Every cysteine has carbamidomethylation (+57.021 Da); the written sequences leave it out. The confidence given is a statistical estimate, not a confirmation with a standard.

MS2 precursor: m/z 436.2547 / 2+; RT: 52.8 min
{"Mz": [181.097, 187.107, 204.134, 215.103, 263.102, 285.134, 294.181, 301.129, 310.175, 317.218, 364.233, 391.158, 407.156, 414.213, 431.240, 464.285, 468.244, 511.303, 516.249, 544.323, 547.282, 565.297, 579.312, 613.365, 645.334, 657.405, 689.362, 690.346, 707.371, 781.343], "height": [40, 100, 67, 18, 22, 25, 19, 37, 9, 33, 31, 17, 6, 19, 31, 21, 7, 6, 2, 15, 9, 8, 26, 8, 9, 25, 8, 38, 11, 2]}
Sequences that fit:
1. DVIIHFK (99%)
PTMs: none; Calculated monoisotopic mass: 870.4963 Da; Intensity explained: 41%; Residues whose order the peaks leave open: D1-V2, F6-K7
Ion assignments: 187.107 -> a2, 364.233 -> internal IIH, 431.240 -> y3, 657.405 -> y5, 294.181 -> y2, 414.213 -> y3-NH3, 215.103 -> b2, 544.323 -> y4, 310.175 -> b3-H2O, 511.303 -> internal IIHF

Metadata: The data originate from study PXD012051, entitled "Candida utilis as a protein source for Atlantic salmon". Sample origin: Salmo salar. Conditions of this sample: material: blood plasma. Enzyme used for proteolysis: trypsin. MS/MS acquired on Q Exactive.